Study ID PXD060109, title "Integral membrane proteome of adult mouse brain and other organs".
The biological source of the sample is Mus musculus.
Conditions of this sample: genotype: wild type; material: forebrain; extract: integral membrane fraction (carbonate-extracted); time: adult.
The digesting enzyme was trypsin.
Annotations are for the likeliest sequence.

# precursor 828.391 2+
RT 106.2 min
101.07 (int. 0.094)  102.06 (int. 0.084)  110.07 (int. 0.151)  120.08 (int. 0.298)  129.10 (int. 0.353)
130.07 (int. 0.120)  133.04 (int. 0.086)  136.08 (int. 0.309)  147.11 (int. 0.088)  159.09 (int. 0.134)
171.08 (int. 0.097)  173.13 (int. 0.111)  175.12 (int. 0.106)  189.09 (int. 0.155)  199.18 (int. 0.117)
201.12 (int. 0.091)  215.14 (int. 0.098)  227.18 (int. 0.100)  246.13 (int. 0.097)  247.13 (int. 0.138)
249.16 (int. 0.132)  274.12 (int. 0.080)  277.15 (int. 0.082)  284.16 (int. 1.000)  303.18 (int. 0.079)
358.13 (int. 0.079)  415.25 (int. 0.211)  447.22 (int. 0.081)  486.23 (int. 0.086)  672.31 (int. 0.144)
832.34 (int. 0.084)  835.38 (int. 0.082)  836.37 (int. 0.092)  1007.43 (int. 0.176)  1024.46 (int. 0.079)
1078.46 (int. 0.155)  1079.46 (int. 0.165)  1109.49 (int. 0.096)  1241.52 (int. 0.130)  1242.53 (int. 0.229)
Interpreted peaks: 247.13 -> y2; 836.37 -> y6; 1007.43 -> y8; 1078.46 -> y9; 1241.52 -> y10; 189.09 -> b2; 415.25 -> b4; 171.08 -> b2-18; 284.16 -> b3-18; 199.18 -> int. IL-28; 215.14 -> int. TI; 227.18 -> int. IL; 246.13 -> int. C(+57.02)L-28; 249.16 -> int. LY-28; 274.12 -> int. C(+57.02)L; 277.15 -> int. LY; 133.04 -> immonium C(cam); 136.08 -> immonium Y; 159.09 -> immonium W; 1079.46 -> y9 M+1
Matches:
#1 STILYAGNDKWC(+57.02)LD (strong, 90%)
Monoisotopic mass: 1654.7661 Da
Intensity explained: 58%
Backbone bonds with an ion: 6 of 13
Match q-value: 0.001
Precursor neutral mass: 1654.767 Da
Specificity: one end was not made by the enzyme